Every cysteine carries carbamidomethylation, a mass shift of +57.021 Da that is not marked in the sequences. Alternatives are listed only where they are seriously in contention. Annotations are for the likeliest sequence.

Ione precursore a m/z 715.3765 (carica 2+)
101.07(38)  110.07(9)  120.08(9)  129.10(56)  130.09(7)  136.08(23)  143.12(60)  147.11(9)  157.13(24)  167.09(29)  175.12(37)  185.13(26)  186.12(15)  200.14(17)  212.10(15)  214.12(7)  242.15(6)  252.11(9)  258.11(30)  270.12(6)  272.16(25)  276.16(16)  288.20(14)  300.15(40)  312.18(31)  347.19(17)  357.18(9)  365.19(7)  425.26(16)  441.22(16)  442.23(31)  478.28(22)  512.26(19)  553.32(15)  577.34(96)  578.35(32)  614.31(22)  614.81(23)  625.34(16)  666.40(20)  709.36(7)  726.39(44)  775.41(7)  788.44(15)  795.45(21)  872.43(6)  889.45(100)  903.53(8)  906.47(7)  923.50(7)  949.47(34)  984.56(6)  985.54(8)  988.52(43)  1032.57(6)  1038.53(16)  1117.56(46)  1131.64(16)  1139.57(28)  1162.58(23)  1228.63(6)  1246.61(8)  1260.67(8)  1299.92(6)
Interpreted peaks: y(1) +R (175.12), y(2) +H (312.18), y(3) +E (441.22), y(4) +A (512.26), y(5) +L (625.34), y(6) +T (726.39), y(7) +Y (889.45), y(8) +V (988.52), y(9) +E (1117.56), b(2) +AL (185.13), b(4) +QE (442.23), y(6)-NH3 (709.36), y(7)-NH3 (872.43), y(10)-H2O^2 (614.31), a(2) (157.13), int. QEV (357.18), Imm-Q (101.07), Imm-H (110.07), Imm-Y (136.08), y(10)-H2O^2 iso1 (614.81)
Candidates:
#1 ALQEVYTLAEHR (confidence 99%)
Modifications: none
Formula: C63H100N18O20
Monoisotopic mass: 1428.7361 Da
Explained intensity: 41%
Taxon: Homo sapiens

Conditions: The sample is from Homo sapiens. Recorded for this sample: run type: fraction series; strain: Hep3B; material: cells; health: hepatocellular carcinoma; method: Q Exactive, data-dependent LC-MS/MS; fraction: fraction 4. Fragmented by HCD.